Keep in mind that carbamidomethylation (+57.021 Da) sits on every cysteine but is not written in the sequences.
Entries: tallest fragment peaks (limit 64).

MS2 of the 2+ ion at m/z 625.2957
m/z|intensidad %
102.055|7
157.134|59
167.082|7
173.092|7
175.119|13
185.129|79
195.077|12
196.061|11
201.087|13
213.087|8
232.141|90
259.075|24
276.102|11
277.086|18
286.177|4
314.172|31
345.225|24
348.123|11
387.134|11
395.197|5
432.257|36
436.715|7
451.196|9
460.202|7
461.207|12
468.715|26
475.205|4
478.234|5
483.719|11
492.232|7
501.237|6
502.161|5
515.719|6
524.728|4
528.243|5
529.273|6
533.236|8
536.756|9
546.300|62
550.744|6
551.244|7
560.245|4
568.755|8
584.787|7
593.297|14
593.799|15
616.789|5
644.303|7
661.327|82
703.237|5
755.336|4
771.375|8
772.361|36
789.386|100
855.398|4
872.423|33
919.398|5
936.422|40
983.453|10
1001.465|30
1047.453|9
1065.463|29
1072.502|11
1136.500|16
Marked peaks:
175.119	y1 +R
232.141	y2 +G
345.225	y3 +I
432.257	y4 +S
546.300	y5 +N
661.327	y6 +D
789.386	y7 +Q
395.197	y7(2+)
936.422	y8 +M[Oxidation]
468.715	y8(2+)
1065.463	y9 +E
533.236	y9(2+)
1136.500	y10 +A
568.755	y10(2+)
185.129	b2 +LA
314.172	b3 +E
461.207	b4 +M[Oxidation]
529.273	y5-17
644.303	y6-17
771.375	y7-18
772.361	y7-17
872.423	y8-64
919.398	y8-17
436.715	y8-64(2+)
460.202	y8-17(2+)
1001.465	y9-64
1047.453	y9-18
501.237	y9-64(2+)
524.728	y9-17(2+)
1072.502	y10-64
536.756	y10-64(2+)
560.245	y10-17(2+)
157.134	a2
286.177	a3
593.297	precursor-64(2+)
616.789	precursor-17(2+)
173.092	internal-AE-28
201.087	internal-AE
259.075	internal-EM[Oxidation]-18
276.102	internal-M[Oxidation]Q
277.086	internal-EM[Oxidation]
348.123	internal-AEM[Oxidation]
102.055	immonium E
593.799	precursor-64(2+) isotope
Assignment: LAEM[Oxidation]QDNSIGR, probability 0.99
Formula: C49H84N16O20S
Monoisotopic mass: 1248.5769 Da
Error: -0.0 ppm
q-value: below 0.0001
Taxon: Prevotella intermedia

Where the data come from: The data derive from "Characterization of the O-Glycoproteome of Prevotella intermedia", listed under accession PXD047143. The specimen is from Prevotella intermedia ATCC 25611 = DSM 20706. Experimental condition: strain: ATCC 25611. The protease here was trypsin. Analysis was carried out on Orbitrap Fusion Lumos.